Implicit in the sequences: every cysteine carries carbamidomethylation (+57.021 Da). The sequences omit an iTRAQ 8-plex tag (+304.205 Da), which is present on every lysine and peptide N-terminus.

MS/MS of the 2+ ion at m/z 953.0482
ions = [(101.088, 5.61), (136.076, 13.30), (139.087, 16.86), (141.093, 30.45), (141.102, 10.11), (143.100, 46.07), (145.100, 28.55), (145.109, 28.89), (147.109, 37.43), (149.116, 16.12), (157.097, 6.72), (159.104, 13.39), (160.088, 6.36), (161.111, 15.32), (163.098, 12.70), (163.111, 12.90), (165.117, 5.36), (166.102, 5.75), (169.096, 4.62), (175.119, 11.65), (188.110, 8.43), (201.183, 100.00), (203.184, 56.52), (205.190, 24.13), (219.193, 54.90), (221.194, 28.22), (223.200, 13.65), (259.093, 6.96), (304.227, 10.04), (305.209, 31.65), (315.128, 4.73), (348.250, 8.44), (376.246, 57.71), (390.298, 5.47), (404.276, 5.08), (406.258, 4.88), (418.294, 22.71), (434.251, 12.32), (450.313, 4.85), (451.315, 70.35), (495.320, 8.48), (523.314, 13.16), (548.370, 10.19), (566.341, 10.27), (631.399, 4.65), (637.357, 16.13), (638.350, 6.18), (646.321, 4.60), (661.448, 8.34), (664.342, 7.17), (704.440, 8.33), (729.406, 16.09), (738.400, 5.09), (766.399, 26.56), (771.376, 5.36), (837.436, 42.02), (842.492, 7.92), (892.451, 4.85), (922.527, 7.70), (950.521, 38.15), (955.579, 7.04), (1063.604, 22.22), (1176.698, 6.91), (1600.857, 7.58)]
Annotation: 136.076 is Imm-Y | 305.209 is intact tag | 315.128 is int NEA | 348.250 is a1 | 376.246 is b1 | 451.315 is y1 | 495.320 is a2 | 523.314 is b2 | 566.341 is y2 | 637.357 is b3 | 729.406 is y3 | 738.400 is a4 | 766.399 is b4 | 837.436 is b5 | 842.492 is y4 | 922.527 is a6 | 950.521 is b6 | 955.579 is y5 | 1063.604 is b7 | 1176.698 is b8
Interpretation: AFNEAIIIYDK
Match confidence: 99%
Modifications: only the fixed ones; Molecular formula: C75[13C]14H141N19[15N]2O24; Monoisotopic mass: 1904.0869 Da; Error: -2.6 ppm; Explained intensity: 36%; Protein match: Uncharacterized protein (MAE_58990, B0JJ13); Protein's organism: Microcystis aeruginosa; Order not shown by the fragments: none

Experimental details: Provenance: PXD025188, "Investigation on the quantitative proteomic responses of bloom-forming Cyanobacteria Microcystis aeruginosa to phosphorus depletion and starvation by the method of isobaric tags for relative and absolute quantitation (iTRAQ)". Source species: Microcystis aeruginosa. Sample conditions: strain: FACHB-905; material: cells; medium: BG-11 with varied phosphorus; time: 7 days; mixed conditions: phosphorus 5.4 mg/L (2 replicates), 0.054 mg/L (3 replicates), 0 mg/L (3 replicates); fraction: SCX fraction 5. Digestion of the proteins employed trypsin. Data were collected with HCD fragmentation on Q Exactive HF.